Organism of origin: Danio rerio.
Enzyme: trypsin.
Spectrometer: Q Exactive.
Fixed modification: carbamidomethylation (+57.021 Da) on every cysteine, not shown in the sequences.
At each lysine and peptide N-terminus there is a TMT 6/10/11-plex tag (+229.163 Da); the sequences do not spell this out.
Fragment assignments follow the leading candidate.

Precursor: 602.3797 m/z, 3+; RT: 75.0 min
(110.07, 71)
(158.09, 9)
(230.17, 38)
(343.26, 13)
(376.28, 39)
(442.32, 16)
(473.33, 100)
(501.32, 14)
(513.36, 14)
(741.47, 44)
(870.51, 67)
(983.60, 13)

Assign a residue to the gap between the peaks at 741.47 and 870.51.
Observed difference: 129.04. Matching residue: glutamate (E). Residue mass: 129.04.

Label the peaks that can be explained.
y1 +K: 376.28
y2 +P: 473.33
b1 +I: 343.26
b2 +V: 442.32
b3 +A: 513.36
b5 +ID: 741.47
b6 +E: 870.51
b7 +I: 983.60
imm(H): 110.07
cleaved tag: 230.17

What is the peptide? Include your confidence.
IVAIDEIIVHPK - 99%

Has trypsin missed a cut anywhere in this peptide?
None.

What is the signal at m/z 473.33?
m/z 473.33 is identified as y2, representing the last 2 residues (PK), charge 1+.

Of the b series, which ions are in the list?
b1, b2, b3, b5, b6 and b7.